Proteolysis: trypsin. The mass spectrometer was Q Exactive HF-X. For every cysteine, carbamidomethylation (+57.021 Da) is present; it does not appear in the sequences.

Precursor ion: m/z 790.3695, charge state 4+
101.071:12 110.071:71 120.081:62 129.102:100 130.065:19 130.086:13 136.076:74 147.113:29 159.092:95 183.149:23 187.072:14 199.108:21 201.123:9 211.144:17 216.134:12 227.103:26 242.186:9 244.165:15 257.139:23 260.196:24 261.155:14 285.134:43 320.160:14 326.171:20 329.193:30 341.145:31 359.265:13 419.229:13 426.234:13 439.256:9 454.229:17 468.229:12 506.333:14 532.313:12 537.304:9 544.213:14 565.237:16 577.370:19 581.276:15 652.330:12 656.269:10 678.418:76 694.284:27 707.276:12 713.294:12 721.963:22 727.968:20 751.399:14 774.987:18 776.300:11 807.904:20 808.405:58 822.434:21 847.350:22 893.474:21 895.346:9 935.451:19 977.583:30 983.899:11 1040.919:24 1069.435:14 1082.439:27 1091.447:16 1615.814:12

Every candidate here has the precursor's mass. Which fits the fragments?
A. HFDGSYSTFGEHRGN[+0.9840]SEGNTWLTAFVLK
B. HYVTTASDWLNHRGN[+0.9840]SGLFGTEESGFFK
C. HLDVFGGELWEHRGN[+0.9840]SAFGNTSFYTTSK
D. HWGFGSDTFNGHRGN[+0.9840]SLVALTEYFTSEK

A, peptide HFDGSYSTFGEHRGN[+0.9840]SEGNTWLTAFVLK. Looking at matched b and y ions, we get 19 for A, 1 for B, 1 for C and 1 for D.

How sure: 90%
Peak labels: {"147.113": "y1", "260.196": "y2", "359.265": "y3", "506.333": "y4", "577.370": "y5", "678.418": "y6", "977.583": "y8", "285.134": "b2", "544.213": "b5", "707.276": "b6", "895.346": "b8", "847.350": "b15 2+", "565.237": "b15 3+", "983.899": "b18 2+", "656.269": "b18 3+", "1040.919": "b19 2+", "694.284": "b19 3+", "1091.447": "b20 2+", "727.968": "b20 3+", "129.102": "y1-H2O", "130.086": "y1-NH3", "242.186": "y2-H2O", "776.300": "b7-H2O", "1082.439": "b20-H2O 2+", "257.139": "a2", "187.072": "internal GE", "320.160": "internal TAF", "419.229": "internal TAFV", "110.071": "immonium H", "120.081": "immonium F", "136.076": "immonium Y", "159.092": "immonium W"}